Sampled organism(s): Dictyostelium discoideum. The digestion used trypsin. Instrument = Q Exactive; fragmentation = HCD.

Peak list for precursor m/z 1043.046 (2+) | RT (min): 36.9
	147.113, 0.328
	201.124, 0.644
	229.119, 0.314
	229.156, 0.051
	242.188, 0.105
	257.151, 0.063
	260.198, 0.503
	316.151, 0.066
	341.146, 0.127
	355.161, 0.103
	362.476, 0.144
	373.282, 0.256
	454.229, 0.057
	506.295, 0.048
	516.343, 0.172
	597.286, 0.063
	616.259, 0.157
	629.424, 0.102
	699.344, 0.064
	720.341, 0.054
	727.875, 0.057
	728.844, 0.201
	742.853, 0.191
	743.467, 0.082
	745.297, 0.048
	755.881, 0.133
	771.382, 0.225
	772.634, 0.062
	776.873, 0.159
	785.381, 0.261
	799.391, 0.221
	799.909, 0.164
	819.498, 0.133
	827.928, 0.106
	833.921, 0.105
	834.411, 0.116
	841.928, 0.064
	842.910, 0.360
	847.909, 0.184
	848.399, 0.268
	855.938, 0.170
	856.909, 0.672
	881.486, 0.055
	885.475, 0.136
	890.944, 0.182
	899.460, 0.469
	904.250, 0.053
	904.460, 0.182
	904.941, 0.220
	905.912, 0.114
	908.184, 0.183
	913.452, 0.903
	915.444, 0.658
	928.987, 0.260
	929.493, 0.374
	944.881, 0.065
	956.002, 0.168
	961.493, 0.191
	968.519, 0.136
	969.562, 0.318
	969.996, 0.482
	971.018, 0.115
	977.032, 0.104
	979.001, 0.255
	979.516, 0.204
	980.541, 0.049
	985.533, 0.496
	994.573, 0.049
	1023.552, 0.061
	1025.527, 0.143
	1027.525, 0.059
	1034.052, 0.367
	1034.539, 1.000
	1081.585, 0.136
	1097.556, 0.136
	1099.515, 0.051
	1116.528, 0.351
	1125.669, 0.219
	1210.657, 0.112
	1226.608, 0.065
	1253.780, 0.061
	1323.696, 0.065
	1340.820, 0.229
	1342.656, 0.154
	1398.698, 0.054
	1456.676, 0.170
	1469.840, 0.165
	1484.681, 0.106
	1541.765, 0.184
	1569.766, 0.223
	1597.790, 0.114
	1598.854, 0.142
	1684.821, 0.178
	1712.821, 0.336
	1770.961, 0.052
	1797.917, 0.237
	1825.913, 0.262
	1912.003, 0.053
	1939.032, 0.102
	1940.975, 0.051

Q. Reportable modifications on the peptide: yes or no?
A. Yes, this peptide has methylation on E15.

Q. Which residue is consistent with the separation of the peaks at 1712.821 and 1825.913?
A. Measured gap 113.092 versus residue mass 113.084: a match to leucine or isoleucine (L/I).

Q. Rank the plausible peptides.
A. DLSGNEESKRPENLE[Methyl]ILK
Reliability: 90%

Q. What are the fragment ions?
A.
147.113 y1+
260.198 y2+
373.282 y3+
516.343 y4+
629.424 y5+
743.467 y6+
969.562 y8+
1125.669 y9+
1253.780 y10+
1469.840 y12+
885.475 y15++
928.987 y16++
985.533 y17++
229.119 b2+
316.151 b3+
616.259 b6+
745.297 b7+
1116.528 b10+
1456.676 b13+
728.844 b13++
1569.766 b14+
785.381 b14++
1712.821 b15+
856.909 b15++
1825.913 b16+
913.452 b16++
969.996 b17++
242.188 y2-H2O+
977.032 y17-NH3++
355.161 b4-H2O+
1099.515 b10-NH3+
776.873 b14-NH3++
847.909 b15-H2O++
848.399 b15-NH3++
904.460 b16-H2O++
904.941 b16-NH3++
961.493 b17-NH3++
201.124 a2+
1541.765 a14+
1684.821 a15+
1034.052 prec-H2O++
1034.539 prec-NH3++
229.156 internal LE[Methyl]-CO
257.151 internal LE[Methyl]
341.146 internal PEN
454.229 internal PENL
597.286 internal PENLE[Methyl]
929.493 y16++ isotope

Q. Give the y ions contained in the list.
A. y1, y2, y3, y4, y5, y6, y8, y9, y10, y12, y15, y16 and y17.

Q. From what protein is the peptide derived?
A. PH domain-containing protein DDB_G0275795 (DDB_G0275795, Q1ZXL0), residues 46 to 63.